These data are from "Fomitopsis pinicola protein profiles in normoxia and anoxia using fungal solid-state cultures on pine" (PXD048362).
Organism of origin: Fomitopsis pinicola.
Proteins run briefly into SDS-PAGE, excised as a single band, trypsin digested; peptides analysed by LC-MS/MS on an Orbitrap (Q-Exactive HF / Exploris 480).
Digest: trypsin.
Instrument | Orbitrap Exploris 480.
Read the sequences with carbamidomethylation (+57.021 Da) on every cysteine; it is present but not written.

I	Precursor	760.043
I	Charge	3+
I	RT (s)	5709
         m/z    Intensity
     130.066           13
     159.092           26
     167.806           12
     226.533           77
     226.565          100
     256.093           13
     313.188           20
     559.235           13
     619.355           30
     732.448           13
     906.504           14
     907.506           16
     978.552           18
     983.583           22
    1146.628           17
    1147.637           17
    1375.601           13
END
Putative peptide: WGEWDADKEALASSLSIFPR
P(correct): 0.60
Fragment assignments: 159.092 imm W, 559.235 b4, 619.355 y5, 732.448 y6, 906.504 y8